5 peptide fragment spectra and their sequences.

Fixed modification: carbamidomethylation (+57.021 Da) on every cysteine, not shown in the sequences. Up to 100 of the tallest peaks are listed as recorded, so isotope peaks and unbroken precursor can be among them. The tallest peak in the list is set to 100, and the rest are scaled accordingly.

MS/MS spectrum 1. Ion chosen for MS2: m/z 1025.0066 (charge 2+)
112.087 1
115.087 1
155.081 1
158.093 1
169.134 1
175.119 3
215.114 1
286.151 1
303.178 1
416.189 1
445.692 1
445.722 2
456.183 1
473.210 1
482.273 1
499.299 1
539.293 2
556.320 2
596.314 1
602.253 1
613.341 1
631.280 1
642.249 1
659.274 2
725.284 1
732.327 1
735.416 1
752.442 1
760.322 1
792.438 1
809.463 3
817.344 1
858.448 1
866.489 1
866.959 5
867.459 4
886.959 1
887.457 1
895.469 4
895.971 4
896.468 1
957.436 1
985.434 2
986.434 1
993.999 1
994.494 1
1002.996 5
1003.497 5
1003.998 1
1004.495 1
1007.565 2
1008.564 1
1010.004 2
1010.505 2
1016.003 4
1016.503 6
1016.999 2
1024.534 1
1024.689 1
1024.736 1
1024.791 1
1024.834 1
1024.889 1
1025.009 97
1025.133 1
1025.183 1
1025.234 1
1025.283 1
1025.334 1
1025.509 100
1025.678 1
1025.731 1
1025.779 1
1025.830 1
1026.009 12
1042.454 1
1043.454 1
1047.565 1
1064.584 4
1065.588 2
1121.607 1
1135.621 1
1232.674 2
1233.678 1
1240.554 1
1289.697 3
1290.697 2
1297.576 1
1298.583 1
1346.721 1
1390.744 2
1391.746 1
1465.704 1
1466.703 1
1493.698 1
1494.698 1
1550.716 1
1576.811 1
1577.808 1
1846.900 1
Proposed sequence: SGDRGETGPAGPTGPVGPVGARG
Posterior probability: 99%
Theoretical neutral mass: 2048.0035 Da | Precursor error: -2.4 ppm | Backbone bonds with an ion: 13 of 22
Assignments:
  112.087 imm. R-NH3
  155.081 int(GP)
  215.114 y2-NH3
  286.151 y3-NH3
  303.178 y3
  416.189 b4
  456.183 b5-NH3
  473.210 b5
  539.293 y6-NH3
  556.320 y6
  596.314 y7-NH3
  602.253 b6
  613.341 y7
  732.327 a8
  760.322 b8
  792.438 y9-NH3
  809.463 y9
  866.489 y10
  886.959 y20-NH3(2+)
  887.457 y20-NH3(2+) iso1
  895.469 y20(2+)
  895.971 y20(2+) iso1
  896.468 y20(2+) iso2
  957.436 a11
  985.434 b11
  986.434 b11 iso1
  1016.003 precursor-H2O(2+)
  1016.503 precursor-NH3(2+)
  1016.999 precursor-NH3(2+) iso1
  1025.009 precursor(2+)
  1047.565 y12-NH3
  1064.584 y12
  1065.588 y12 iso1
  1121.607 y13
  1240.554 b14
  1289.697 y15
  1290.697 y15 iso1
  1346.721 y16
  1465.704 a17
  1466.703 a17 iso1
  1493.698 b17
  1494.698 b17 iso1
  1576.811 y18
  1577.808 y18 iso1

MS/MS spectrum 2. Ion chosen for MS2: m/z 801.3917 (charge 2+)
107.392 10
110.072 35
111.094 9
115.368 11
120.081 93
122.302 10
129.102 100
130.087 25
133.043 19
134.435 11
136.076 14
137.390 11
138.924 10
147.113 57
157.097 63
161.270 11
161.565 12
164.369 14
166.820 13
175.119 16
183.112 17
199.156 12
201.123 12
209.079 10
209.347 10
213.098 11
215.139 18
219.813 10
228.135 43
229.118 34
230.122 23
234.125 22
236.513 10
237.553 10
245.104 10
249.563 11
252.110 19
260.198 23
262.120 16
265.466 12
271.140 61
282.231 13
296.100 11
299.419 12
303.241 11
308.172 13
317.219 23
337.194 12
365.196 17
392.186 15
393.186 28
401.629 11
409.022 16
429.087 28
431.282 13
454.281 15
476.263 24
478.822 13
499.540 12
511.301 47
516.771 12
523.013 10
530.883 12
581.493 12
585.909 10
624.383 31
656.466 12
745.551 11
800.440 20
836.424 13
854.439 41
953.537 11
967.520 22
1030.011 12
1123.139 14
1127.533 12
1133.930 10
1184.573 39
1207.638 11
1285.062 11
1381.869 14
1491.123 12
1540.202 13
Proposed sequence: (carb)-LNFGCLDDIGHGIK
Posterior probability: 99%
Theoretical neutral mass: 1600.7668 Da | Precursor error: +1.3 ppm | Backbone bonds with an ion: 11 of 13
Assignments:
  110.072 imm. H
  120.081 imm. F
  129.102 a1
  130.087 y1-NH3
  133.043 imm. C(cam)
  147.113 y1
  157.097 b1
  201.123 int(LD-CO)
  229.118 int(LD)
  234.125 int(NF-CO)
  252.110 int(GHG)
  260.198 y2
  262.120 int(NF)
  271.140 b2
  308.172 int(IGH)
  317.219 y3
  365.196 int(IGHG)
  454.281 y4
  511.301 y5
  624.383 y6
  836.424 y8-H2O
  854.439 y8
  967.520 y9
  1184.573 y11

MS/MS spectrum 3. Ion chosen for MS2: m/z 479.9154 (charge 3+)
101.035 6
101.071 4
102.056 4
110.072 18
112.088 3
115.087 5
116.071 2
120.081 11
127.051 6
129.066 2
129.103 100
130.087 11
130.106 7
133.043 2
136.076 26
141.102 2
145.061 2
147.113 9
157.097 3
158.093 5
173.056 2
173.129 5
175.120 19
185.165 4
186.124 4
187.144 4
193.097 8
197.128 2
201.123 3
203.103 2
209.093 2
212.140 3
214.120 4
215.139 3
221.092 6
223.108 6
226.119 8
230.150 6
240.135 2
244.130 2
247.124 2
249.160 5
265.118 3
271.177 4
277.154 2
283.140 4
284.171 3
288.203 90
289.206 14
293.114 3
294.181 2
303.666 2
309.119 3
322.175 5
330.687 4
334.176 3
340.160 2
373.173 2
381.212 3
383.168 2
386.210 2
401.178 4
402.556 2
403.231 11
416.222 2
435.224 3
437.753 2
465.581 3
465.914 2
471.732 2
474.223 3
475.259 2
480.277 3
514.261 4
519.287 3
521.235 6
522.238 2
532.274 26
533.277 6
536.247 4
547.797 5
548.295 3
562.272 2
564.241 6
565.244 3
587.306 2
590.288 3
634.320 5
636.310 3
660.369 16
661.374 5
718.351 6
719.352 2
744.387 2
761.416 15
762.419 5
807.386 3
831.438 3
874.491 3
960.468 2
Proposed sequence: (carb)-GDKGYLTKEDLR
Posterior probability: 99%
Theoretical neutral mass: 1436.7260 Da | Precursor error: -1.1 ppm | Backbone bonds with an ion: 10 of 11
Assignments:
  101.035 b1
  102.056 imm. E
  112.088 imm. R-NH3
  136.076 imm. Y
  158.093 y1-NH3
  175.120 y1
  186.124 int(KG)
  187.144 int(LT-CO)
  193.097 int(GY-CO)
  197.128 int(LT-H2O)
  212.140 int(TK-H2O)
  215.139 int(LT)
  221.092 int(GY)
  230.150 int(TK)
  244.130 int(DK)
  249.160 int(YL-CO)
  271.177 y2-NH3
  277.154 int(YL)
  288.203 y2
  289.206 y2 iso1
  322.175 y5-NH3(2+)
  330.687 y5(2+)
  334.176 int(GYL)
  373.173 int(KED)
  381.212 y6(2+)
  383.168 b4-H2O
  401.178 b4
  403.231 y3
  435.224 int(GYLT)
  437.753 y7(2+)
  474.223 int(TKED)
  514.261 y4-H2O
  519.287 y8(2+)
  532.274 y4
  533.277 y4 iso1
  536.247 a5
  547.797 y9(2+)
  548.295 y9(2+) iso1
  564.241 b5
  565.244 b5 iso1
  660.369 y5
  661.374 y5 iso1
  744.387 y6-NH3
  761.416 y6
  762.419 y6 iso1

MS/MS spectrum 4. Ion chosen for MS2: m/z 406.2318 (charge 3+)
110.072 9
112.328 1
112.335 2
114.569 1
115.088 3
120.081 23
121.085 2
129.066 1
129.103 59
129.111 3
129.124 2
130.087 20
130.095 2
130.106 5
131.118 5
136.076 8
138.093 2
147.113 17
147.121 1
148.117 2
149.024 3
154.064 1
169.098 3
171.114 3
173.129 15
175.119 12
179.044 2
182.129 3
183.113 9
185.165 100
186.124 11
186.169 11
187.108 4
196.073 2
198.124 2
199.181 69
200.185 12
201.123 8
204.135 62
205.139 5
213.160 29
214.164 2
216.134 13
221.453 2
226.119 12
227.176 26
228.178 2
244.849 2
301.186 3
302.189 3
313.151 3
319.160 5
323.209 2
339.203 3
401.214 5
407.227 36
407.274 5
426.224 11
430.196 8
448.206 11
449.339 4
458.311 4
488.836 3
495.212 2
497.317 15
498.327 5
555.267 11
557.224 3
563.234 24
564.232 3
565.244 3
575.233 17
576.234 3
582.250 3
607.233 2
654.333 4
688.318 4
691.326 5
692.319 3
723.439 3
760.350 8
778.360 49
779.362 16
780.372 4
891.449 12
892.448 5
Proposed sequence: VLLLSKDEDGK
Posterior probability: 99%
Theoretical neutral mass: 1215.6711 Da | Precursor error: +2.1 ppm | Backbone bonds with an ion: 9 of 10
Assignments:
  129.103 y1-H2O
  130.087 y1-NH3
  147.113 y1
  148.117 y1 iso1
  173.129 int(LS-CO)
  183.113 int(LS-H2O)
  185.165 a2
  186.124 y2-H2O
  186.169 a2 iso1
  187.108 y2-NH3
  198.124 int(SK-H2O)
  199.181 int(LL-CO)
  200.185 int(LL-CO) iso1
  201.123 int(LS)
  204.135 y2
  205.139 y2 iso1
  213.160 b2
  214.164 b2 iso1
  216.134 int(SK)
  227.176 int(LL)
  228.178 int(LL) iso1
  319.160 y3
  430.196 y4-H2O
  448.206 y4
  563.234 y5
  691.326 y6
  760.350 y7-H2O
  778.360 y7
  779.362 y7 iso1
  780.372 y7 iso2
  891.449 y8
  892.448 y8 iso1

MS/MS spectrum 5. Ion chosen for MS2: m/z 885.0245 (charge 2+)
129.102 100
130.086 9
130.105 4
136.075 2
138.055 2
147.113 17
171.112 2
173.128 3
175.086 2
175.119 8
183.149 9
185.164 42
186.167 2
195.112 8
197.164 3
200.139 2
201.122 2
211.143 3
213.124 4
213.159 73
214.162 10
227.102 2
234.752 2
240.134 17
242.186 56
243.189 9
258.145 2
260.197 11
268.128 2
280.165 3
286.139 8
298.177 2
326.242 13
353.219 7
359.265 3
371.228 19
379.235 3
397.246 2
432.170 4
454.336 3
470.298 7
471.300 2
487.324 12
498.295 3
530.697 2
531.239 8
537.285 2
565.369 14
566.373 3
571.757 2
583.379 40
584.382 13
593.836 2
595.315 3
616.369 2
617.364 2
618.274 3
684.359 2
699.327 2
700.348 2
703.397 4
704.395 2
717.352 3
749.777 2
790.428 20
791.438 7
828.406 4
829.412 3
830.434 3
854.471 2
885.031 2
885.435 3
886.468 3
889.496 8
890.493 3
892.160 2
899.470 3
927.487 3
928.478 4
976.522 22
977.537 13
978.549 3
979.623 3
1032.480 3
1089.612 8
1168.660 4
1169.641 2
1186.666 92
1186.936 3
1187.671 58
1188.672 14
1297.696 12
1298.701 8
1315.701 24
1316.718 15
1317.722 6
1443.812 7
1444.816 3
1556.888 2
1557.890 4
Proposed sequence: IVLKEPISVSSEQVLK
Posterior probability: 99%
Theoretical neutral mass: 1768.0346 Da | Precursor error: -0.1 ppm | Backbone bonds with an ion: 14 of 15
Assignments:
  129.102 y1-H2O
  130.086 y1-NH3
  130.105 y1-H2O iso1
  147.113 y1
  173.128 int(IS-CO)
  183.149 int(PI-CO)
  185.164 a2
  186.167 a2 iso1
  201.122 int(IS)
  211.143 int(PI)
  213.159 b2
  214.162 b2 iso1
  227.102 int(EP)
  240.134 int(KE-H2O)
  242.186 y2-H2O
  243.189 y2-H2O iso1
  258.145 int(KE)
  260.197 y2
  280.165 int(PIS-H2O)
  298.177 int(PIS)
  326.242 b3
  353.219 int(LKE-H2O)
  359.265 y3
  371.228 int(LKE)
  397.246 int(PISV)
  432.170 int(SSEQ)
  454.336 b4
  470.298 y4-NH3
  471.300 y4-NH3 iso1
  487.324 y4
  565.369 b5-H2O
  566.373 b5-H2O iso1
  583.379 b5
  584.382 b5 iso1
  593.836 y11(2+)
  616.369 y5
  703.397 y6
  704.395 y6 iso1
  790.428 y7
  791.438 y7 iso1
  889.496 y8
  890.493 y8 iso1
  976.522 y9
  979.623 b9
  1089.612 y10
  1168.660 y11-H2O
  1169.641 y11-NH3
  1186.666 y11
  1187.671 y11 iso1
  1188.672 y11 iso2
  1297.696 y12-H2O
  1298.701 y12-H2O iso1
  1315.701 y12
  1443.812 y13
  1444.816 y13 iso1
  1556.888 y14
  1557.890 y14 iso1

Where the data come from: Material from Homo sapiens was analysed. Fragment ions were generated by HCD.